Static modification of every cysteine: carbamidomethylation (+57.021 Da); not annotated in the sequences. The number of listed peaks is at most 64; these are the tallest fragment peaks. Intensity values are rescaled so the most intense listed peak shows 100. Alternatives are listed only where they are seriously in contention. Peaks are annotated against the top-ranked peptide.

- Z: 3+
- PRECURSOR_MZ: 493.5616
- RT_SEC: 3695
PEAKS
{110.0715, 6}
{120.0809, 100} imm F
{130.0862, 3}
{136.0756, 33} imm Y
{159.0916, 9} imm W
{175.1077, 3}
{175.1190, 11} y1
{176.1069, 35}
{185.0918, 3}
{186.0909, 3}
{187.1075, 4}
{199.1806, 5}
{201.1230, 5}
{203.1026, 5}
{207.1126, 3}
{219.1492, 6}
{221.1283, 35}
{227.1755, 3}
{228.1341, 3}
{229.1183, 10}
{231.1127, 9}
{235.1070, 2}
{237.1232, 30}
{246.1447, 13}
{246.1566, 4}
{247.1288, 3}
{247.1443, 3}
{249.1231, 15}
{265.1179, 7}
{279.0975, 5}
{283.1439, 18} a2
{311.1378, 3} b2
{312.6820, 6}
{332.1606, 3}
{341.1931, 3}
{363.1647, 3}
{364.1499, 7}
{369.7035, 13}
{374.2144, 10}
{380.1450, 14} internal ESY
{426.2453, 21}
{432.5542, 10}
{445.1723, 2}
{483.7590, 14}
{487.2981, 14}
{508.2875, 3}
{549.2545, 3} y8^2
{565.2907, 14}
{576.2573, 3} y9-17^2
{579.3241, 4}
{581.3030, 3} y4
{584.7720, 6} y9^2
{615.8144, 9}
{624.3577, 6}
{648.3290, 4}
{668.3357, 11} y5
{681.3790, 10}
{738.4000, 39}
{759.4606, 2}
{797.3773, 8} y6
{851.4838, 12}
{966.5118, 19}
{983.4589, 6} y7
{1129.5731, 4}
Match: FYANWESYKDR (prob. 99%)
Mods: none; Elemental formula: C69H91N17O20; Explained intensity: 33%; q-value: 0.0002; Neutral mass: 1477.663 Da; Order not fixed by the main ion series: F1-Y2, Y8-D10
Likely interfering peptide: FTTYDLGGHLQAR [z=3] - y2 246.1566, b2 249.1231, y3 374.2144, y4 487.2981, y5 624.3577, y6 681.3790, y7 738.4000, y8 851.4838, y9 966.5118, y10 1129.5731

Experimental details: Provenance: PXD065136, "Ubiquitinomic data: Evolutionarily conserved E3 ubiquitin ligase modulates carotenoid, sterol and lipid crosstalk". Species of origin: Phaffia rhodozyma. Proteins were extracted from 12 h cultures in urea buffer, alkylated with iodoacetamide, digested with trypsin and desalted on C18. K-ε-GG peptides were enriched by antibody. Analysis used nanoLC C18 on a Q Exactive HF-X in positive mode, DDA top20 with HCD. Enzyme used for proteolysis: trypsin. MS/MS on Q Exactive HF-X, fragmentation by HCD.